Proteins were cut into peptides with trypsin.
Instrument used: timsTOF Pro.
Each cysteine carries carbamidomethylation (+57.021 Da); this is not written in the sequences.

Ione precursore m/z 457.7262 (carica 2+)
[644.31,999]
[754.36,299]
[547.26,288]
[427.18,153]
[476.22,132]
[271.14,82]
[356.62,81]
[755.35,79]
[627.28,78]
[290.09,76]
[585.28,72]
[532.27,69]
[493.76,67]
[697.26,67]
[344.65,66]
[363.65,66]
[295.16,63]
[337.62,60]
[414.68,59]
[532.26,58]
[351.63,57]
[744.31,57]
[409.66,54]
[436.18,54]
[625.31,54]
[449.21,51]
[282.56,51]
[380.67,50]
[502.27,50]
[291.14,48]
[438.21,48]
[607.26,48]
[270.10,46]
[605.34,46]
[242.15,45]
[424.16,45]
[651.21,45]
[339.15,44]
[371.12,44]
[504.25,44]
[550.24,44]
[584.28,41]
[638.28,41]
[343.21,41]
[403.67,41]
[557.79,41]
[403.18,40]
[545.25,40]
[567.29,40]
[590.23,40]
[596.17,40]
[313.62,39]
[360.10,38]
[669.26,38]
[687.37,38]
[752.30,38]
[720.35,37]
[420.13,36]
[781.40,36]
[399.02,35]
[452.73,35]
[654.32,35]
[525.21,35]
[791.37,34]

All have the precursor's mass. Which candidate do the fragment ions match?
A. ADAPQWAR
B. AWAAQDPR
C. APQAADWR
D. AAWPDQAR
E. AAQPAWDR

Best fit: E

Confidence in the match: 98%
Fragment annotation: y3 476.22; y4 547.26; y5 644.31; b3 271.14; b6 625.31; y5-NH3 627.28; y6-H2O 754.36; y6-NH3 755.35; prec-NH3(2+) 449.21